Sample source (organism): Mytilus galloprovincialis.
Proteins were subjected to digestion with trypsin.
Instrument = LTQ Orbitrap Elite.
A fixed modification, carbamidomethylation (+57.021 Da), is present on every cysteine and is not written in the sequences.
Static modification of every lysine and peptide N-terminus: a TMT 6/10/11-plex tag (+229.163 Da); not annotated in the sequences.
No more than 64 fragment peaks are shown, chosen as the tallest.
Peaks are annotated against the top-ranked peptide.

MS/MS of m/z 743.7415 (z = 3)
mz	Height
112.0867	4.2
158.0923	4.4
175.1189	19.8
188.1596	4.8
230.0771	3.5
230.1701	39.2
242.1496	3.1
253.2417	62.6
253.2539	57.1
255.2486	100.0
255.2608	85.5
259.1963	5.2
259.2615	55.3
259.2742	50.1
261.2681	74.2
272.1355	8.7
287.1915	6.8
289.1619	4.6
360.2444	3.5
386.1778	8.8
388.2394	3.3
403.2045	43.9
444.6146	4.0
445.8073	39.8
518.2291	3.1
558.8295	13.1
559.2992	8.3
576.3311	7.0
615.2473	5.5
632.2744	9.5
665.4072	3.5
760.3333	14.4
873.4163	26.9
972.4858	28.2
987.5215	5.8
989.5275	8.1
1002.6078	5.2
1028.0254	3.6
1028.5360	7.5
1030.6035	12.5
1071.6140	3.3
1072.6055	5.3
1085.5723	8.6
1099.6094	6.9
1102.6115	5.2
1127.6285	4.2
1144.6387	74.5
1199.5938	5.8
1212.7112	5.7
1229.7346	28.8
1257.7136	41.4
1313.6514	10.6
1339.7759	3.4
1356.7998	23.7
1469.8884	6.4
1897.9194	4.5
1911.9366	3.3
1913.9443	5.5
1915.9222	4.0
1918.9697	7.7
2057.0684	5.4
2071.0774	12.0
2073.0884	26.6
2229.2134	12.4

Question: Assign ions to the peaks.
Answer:
175.1189 y1 +R
289.1619 y2 +N
403.2045 y3 +N
518.2291 y4 +D
632.2744 y5 +N
760.3333 y6 +Q
873.4163 y7 +I
972.4858 y8 +V
1085.5723 y9 +I
1313.6514 y11 +NN
287.1915 b1 +G
388.2394 b2 +T
559.2992 b4 +GN
1030.6035 b6 +KN
1144.6387 b7 +N
1356.7998 b9 +IV
1469.8884 b10 +I
158.0923 y1-NH3
272.1355 y2-NH3
386.1778 y3-NH3
615.2473 y5-NH3
1127.6285 b7-NH3
1339.7759 b9-NH3
259.1963 a1
360.2444 a2
1002.6078 a6
2229.2134 precursor
112.0867 imm(R-NH3)
230.1701 intact tag

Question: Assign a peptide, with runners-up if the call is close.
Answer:
1. GTGNKNNIVIQNDNNR (confidence 0.99)

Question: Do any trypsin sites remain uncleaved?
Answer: 1 (after K5).

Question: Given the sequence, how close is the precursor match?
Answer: The mass error is 0.0 ppm, as the calculated m/z is 743.7415.

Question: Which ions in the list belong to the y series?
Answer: y1, y2, y3, y4, y5, y6, y7, y8, y9 and y11.

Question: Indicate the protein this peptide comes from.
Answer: Endoplasmic reticulum chaperone BIP (MGAL_10B043700, A0A8B6DZ82), residues 567 to 582; the same sequence is also encoded elsewhere (other genes: 1).